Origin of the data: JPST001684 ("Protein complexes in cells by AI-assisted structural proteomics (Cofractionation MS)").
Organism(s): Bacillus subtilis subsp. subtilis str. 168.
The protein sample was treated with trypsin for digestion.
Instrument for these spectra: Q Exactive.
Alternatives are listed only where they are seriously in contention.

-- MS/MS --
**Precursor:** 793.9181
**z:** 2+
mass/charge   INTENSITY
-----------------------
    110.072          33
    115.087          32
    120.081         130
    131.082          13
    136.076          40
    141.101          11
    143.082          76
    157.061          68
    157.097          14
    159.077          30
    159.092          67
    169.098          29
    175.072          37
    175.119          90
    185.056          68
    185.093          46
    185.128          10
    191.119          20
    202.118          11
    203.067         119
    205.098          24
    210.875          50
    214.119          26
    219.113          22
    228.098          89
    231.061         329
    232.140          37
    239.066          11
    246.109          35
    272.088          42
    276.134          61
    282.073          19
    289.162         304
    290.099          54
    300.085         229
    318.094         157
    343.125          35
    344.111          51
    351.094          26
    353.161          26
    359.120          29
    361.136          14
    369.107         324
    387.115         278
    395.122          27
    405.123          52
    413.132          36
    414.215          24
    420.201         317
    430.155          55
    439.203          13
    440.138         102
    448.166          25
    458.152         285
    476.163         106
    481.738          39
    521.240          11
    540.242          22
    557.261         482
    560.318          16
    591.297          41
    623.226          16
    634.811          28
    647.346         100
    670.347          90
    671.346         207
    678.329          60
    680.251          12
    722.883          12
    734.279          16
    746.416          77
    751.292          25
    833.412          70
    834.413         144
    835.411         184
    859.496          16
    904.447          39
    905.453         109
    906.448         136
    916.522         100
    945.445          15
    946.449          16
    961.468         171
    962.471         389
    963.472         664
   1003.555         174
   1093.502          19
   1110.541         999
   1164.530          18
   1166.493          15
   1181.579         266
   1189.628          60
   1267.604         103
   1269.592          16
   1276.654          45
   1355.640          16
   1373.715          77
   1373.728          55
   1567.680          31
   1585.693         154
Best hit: AAAPSWSGLVSGTVQR
Chance of being right: 90%
Elemental formula: C69H111N21O22
Error: +0.2 ppm
Backbone bonds with an ion: 11 of 15
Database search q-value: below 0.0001
Protein match: 1-deoxy-D-xylulose-5-phosphate synthase (dxs, P54523)
Organism: Bacillus subtilis
Neutral mass: 1585.822 Da
Residues the ladder does not order: G12-Q15
Fragment matches: 115.087 = a2, 143.082 = b2, 159.092 = W immonium, 175.119 = y1, 214.119 = b3, 560.318 = y5, 647.346 = y6, 722.883 = y14²⁺, 746.416 = y7, 859.496 = y8, 916.522 = y9, 1003.555 = y10, 1189.628 = y11, 1276.654 = y12, 1373.715 = y13